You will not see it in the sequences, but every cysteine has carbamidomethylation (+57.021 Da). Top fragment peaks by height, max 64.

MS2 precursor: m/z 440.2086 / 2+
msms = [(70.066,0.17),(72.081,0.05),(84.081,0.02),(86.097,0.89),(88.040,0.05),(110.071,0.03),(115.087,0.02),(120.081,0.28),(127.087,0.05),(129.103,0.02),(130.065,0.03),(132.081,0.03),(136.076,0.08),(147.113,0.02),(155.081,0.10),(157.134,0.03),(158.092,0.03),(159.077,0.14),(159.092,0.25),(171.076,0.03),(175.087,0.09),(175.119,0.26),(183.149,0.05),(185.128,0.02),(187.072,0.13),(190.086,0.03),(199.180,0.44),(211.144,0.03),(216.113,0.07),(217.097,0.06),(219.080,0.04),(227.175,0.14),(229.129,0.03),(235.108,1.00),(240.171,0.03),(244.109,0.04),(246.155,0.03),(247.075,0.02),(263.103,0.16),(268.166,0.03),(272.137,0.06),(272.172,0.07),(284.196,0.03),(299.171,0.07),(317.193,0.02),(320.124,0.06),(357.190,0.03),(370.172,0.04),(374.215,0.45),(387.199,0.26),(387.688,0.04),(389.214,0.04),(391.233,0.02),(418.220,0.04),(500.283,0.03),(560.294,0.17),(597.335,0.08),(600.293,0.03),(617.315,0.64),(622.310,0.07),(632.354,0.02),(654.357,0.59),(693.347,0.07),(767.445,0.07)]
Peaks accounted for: none
Assignment: no confident match
Measured neutral mass: 878.403 Da

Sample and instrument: The origin of the sample is Methylocystis hydrogenophila. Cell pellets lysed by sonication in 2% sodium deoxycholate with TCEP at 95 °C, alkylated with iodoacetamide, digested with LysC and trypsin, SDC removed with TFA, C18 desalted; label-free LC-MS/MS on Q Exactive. Recorded for this sample: strain: SC2; material: cells. Protease for the digest: trypsin. The spectra were recorded on Q Exactive.